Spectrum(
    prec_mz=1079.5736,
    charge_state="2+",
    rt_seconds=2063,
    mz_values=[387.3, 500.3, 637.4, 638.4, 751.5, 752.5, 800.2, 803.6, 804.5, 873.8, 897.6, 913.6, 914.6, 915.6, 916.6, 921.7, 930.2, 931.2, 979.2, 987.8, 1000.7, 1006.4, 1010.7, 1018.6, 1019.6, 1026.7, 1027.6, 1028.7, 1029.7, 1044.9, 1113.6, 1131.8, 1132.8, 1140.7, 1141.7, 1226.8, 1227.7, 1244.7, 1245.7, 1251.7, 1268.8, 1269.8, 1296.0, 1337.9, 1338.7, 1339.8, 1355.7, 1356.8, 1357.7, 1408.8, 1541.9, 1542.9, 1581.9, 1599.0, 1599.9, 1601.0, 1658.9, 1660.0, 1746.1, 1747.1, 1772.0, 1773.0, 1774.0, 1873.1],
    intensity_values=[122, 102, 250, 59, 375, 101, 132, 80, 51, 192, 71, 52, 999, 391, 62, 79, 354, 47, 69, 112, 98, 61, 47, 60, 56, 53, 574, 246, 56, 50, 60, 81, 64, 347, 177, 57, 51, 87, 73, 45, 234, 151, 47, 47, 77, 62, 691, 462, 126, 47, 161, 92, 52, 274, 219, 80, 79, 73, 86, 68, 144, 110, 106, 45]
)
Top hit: LADLFGWSQLIYNHITTR(+10.01) (99%)
PTMs: a heavy SILAC label on R18
Theoretical neutral mass: 2157.1246 Da
Mass error: +3.7 ppm
Organism: Mus musculus
Order not fixed by the main ion series: L1-D3, T17-R18
Ions assigned: 914.6 [y7], 1355.7 [y11], 1027.6 [y8], 1356.8 [y11 13C], 915.6 [y7 13C], 751.5 [y6], 930.2 [y15²⁺], 1140.7 [y9], 1599.0 [y13], 637.4 [y5], 1028.7 [y8 13C], 1268.8 [y10], 1599.9 [y13 13C], 873.8 [y14²⁺], 1141.7 [y9 13C], 1541.9 [y12], 1269.8 [y10 13C], 1772.0 [b15], 800.2 [y13²⁺], 387.3 [y3], 987.8 [y16²⁺ or b17²⁺], 1773.0 [b15 13C], 500.3 [y4], 752.5 [y6 13C], 1000.7 [b9-H2O], 1542.9 [y12 13C], 1244.7 [b11], 1746.1 [y14], 1131.8 [b10], 803.6 [b7], 1658.9 [b14], 1338.7 [y11-NH3], 1245.7 [b11 13C], 1660.0 [b14 13C], 897.6 [y7-NH3], 1747.1 [y14 13C], 1132.8 [b10 13C], 1339.8 [y11-NH3 13C], 1018.6 [b9], 1113.6 [b10-H2O], 638.4 [y5 13C], 1226.8 [b11-H2O], 1581.9 [y13-NH3], 804.5 [b7 13C], 1010.7 [y8-NH3], 1337.9 [y11-H2O], 1251.7 [y10-NH3], 1873.1 [b16]

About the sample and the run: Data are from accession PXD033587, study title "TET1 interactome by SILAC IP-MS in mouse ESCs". In terms of species, the sample is from Mus musculus. Sample details: material: embryonic stem cells; silac mix: empty vector IP (light) vs Tet1 FLAG IP (heavy). Digestion was done with trypsin. Acquisition details: instrument LTQ Orbitrap Velos, fragmentation CID. Fragment tolerance: 0.5 m/z.